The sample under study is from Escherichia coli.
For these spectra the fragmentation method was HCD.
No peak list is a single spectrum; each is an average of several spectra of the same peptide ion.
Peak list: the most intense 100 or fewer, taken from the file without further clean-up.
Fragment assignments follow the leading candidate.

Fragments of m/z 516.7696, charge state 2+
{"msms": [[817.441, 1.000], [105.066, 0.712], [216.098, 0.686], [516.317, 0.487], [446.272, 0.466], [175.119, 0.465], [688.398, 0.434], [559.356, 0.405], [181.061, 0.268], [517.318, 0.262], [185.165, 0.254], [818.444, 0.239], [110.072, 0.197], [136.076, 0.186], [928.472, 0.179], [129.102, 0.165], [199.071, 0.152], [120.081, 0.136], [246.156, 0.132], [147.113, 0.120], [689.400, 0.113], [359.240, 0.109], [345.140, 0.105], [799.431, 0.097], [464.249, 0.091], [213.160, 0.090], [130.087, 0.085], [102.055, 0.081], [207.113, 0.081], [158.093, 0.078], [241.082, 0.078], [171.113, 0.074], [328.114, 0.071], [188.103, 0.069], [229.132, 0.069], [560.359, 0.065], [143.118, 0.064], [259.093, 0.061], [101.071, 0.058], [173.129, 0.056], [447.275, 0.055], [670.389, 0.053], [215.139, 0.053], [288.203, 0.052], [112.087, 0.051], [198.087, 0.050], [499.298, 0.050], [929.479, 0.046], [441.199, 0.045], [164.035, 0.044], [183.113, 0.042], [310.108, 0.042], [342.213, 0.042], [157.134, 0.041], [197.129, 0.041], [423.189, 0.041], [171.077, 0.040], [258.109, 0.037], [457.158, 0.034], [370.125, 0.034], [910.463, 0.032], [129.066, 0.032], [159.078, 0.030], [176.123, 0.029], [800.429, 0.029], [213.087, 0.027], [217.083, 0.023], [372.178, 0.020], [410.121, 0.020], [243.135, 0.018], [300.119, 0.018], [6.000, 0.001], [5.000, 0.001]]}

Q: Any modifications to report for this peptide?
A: No modifications to list.

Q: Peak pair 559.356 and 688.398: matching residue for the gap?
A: A difference of 129.042 is observed; it matches glutamate (E), residue mass 129.043.

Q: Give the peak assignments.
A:
101.07	imm Q
102.06	imm E
112.09	imm R-NH3
158.09	y(1)-NH3
175.12	y(1)
176.12	y(1) 13C
188.10	a(2)
198.09	b(2)-H2O
199.07	b(2)-NH3
215.14	internal EL-CO
216.10	b(2)
229.13	y(2)-NH3
241.08	internal EE-H2O
243.14	internal EL
246.16	y(2)
258.11	internal QE
259.09	internal EE
328.11	b(3)-NH3
342.21	y(3)-NH3
345.14	b(3)
359.24	y(3)
372.18	internal EEL
446.27	y(4)
447.28	y(4) 13C
457.16	b(4)-NH3
464.25	y(8)-H2O++
559.36	y(5)
560.36	y(5) 13C
670.39	y(6)-H2O
688.40	y(6)
689.40	y(6) 13C
799.43	y(7)-H2O
800.43	y(7)-H2O 13C
817.44	y(7)
818.44	y(7) 13C
928.47	y(8)-NH3
929.48	y(8)-NH3 13C

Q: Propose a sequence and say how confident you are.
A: SQEELSIAR (99%)